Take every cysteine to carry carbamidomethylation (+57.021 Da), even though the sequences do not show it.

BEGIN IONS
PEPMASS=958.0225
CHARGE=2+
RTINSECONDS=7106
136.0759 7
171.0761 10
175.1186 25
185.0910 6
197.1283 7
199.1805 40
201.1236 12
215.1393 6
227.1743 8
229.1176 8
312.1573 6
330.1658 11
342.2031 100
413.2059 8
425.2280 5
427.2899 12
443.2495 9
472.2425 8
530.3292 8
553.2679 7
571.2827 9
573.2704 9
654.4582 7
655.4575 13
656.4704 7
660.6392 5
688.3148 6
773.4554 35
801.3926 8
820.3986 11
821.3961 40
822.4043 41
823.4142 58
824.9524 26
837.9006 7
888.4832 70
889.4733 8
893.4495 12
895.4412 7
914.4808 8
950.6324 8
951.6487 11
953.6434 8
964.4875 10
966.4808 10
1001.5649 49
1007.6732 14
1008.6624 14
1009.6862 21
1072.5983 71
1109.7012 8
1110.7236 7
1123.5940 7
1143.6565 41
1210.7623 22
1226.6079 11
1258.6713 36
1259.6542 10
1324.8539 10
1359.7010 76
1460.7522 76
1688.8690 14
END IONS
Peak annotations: {"175.1186": "y1", "197.1283": "internal-IT-18", "199.1805": "a2", "201.1236": "internal-ID-28", "215.1393": "internal-IT", "227.1743": "b2", "229.1176": "internal-ID", "312.1573": "internal-DIT-18", "330.1658": "internal-DIT", "342.2031": "b3", "443.2495": "internal-IDIT", "530.3292": "y4", "773.4554": "y7", "888.4832": "y8", "914.4808": "b9", "1001.5649": "y9", "1072.5983": "y10", "1143.6565": "y11", "1258.6713": "y12", "1359.7010": "y13", "1460.7522": "y14", "1688.8690": "y16"}
Proposed peptides: {"LIDITTDAAIDSGVLLER": "high"}
Molecular formula: C83H143N21O30; Theoretical neutral mass: 1914.0310 Da; Explained intensity: 59%; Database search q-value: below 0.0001; Source protein: Isochorismate synthase EntC (entC, P0AEJ3); Position in protein: 153-170; Protein's organism: Escherichia coli; Observed mass: 1914.030 Da; Stretches of unproven order: S12-V14, L15-E17

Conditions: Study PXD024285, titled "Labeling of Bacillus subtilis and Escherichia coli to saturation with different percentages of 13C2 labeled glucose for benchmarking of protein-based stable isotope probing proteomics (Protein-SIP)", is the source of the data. The study's record names Escherichia coli and Bacillus subtilis subsp. subtilis 6051-HGW. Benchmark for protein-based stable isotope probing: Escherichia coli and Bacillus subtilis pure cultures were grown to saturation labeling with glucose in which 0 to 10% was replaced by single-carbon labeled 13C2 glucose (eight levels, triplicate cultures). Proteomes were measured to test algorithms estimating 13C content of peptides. Sample details: strain: K12; material: cells; medium: M9 minimal medium with glucose; treatment: glucose-2-13C labeling; dose: 0% 13C2 glucose (natural abundance). Enzymatic digestion was performed using trypsin. These are HCD spectra acquired on Q Exactive Plus.